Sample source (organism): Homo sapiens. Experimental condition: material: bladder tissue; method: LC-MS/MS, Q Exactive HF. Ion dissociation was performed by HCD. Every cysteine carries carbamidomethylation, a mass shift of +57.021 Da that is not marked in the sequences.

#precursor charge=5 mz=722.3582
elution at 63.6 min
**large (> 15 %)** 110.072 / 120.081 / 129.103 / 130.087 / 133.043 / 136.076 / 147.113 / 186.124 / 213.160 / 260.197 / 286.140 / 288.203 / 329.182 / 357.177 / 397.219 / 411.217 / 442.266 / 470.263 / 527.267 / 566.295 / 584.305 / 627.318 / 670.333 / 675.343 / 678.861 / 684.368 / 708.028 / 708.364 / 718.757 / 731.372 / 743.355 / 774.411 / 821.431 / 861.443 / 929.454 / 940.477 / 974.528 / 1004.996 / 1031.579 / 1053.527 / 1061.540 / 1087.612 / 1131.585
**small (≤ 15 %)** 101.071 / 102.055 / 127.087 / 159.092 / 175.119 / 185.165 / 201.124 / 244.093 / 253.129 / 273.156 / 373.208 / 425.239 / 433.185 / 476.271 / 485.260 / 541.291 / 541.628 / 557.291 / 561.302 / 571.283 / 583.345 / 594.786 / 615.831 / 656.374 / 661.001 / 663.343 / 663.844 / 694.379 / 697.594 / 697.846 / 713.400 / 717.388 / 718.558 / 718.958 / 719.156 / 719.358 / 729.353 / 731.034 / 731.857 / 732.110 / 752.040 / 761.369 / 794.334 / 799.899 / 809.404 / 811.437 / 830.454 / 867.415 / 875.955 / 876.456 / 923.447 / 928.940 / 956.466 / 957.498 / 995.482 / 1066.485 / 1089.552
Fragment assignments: y1 147.113; y2 260.197; y4 476.271; y6 694.379; y7 809.404; y8 956.466; y9 1053.527; y9^2 527.267; y12^2 663.343; y13^2 743.355; y14^2 799.899; y16^2 928.940; y25^3 929.454; b5 571.283; b6 684.368; b7 821.431; b7^2 411.217; b12^2 678.861; b13^3 485.260; b15^2 811.437; b15^3 541.291; b16^2 875.955; b16^3 584.305; b17^2 940.477; b17^3 627.318; b18^2 1004.996; b18^3 670.333; b19^2 1061.540; b19^3 708.028; b20^3 761.369; b27^3 995.482; y1-H2O 129.103; y1-NH3 130.087; b9-H2O 957.498; a6 656.374; p-H2O^5 718.558; p-NH3^5 718.757; int(GK) 186.124; int(SGK) 273.156; int(CSGK) 433.185; imm Q 101.071; imm E 102.055; imm H 110.072; imm F 120.081; imm C(cam) 133.043; b15^3 M+1 541.628; y12^2 M+1 663.844; b19^3 M+1 708.364; p-NH3^5 M+1 718.958; p-NH3^5 M+2 719.156; p-NH3^5 M+3 719.358; b16^2 M+1 876.456
Call: SRPETLHPGRPQPPAEEELCSGKPFDAFTDLK picked at isotope +1 0.90
Modifications: only the fixed ones | Calculated mass: 3605.7573 Da | Share of listed intensity explained: 61% | Bond coverage: 19 of 31 | From protein: Vitronectin (VTN, P04004) | Protein positions: 137-168 | Taxon: Homo sapiens
Looks chimeric with: LGDAILSVNGTDLR (2+), giving y1 175.119; b3 286.140; y2 288.203; b4 357.177; b5 470.263; y5 561.302; b6 583.345; y6 675.343; y7 774.411; y8 861.443; y9 974.528; y10 1087.612